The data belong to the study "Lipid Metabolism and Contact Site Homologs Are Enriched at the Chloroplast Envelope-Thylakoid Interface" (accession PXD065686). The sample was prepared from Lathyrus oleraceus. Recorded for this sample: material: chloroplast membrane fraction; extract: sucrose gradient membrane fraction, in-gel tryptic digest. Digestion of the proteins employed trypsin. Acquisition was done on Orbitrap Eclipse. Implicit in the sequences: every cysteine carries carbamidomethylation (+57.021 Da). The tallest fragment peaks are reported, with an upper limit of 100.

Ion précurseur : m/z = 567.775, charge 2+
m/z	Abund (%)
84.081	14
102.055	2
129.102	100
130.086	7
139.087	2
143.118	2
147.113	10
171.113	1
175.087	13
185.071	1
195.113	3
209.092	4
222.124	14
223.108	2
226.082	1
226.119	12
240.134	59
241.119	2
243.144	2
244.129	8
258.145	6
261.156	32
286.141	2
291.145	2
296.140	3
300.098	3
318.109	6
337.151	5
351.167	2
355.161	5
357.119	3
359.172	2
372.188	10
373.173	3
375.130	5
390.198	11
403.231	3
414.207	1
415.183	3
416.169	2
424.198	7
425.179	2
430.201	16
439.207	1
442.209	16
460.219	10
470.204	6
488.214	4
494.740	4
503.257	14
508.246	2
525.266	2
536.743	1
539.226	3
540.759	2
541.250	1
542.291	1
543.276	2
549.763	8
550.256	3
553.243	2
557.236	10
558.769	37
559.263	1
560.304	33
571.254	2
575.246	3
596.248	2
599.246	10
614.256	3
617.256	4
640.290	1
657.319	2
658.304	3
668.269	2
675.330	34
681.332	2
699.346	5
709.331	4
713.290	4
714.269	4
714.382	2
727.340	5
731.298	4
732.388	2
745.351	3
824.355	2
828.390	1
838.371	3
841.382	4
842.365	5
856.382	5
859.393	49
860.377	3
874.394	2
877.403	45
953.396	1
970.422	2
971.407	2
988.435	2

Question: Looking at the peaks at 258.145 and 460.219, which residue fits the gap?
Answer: gap=202.074; residue=tryptophan (W) with oxidation; residue mass=202.074

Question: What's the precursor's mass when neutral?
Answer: With 1.00728 as the proton mass, (m/z − 1.00728) × 2 = 1133.535 Da.

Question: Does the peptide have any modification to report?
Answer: Yes, oxidation on W3.

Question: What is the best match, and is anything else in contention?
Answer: EKW[Oxidation]DGLENK
Match confidence: fairly high

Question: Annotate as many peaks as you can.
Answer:
84.081 immonium K-17
102.055 a1
129.102 y1-18
130.086 y1-17
143.118 int(GL-28)
147.113 y1
171.113 int(GL)
240.134 b2-18
241.119 b2-17
243.144 y2-18
244.129 y2-17
258.145 b2
261.156 y2
286.141 int(DGL)
318.109 int(W[Oxidation]D)
372.188 y3-18
375.130 int(W[Oxidation]DG)
390.198 y3
415.183 int(DGLE)
430.201 y7-18(2+)
439.207 y7(2+)
442.209 b3-18
460.219 b3
488.214 int(W[Oxidation]DGL)
494.740 y8-17(2+)
503.257 y8(2+)
542.291 y5-18
543.276 y5-17
557.236 b4-18
558.769 p-18(2+)
559.263 p-17(2+)
560.304 y5
575.246 b4
614.256 b5-18
657.319 y6-18
658.304 y6-17
675.330 y6
727.340 b6-18
745.351 b6
856.382 b7-18
859.393 y7-18
860.377 y7-17
874.394 b7
877.403 y7
970.422 b8-18
971.407 b8-17
988.435 b8

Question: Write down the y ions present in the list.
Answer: y1, y2, y3, y5, y6, y7 and y8.

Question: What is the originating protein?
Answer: Cyanobacterial aminoacyl-tRNA synthetase CAAD domain-containing protein (KIW84_030197, A0A9D4XMP0, Pisum sativum), residues 126 to 134.

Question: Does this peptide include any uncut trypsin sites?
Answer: The sequence shows 1: after K2.

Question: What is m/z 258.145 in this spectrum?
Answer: At m/z 258.145: b2, corresponding to the first 2 residues (EK), charge 1+.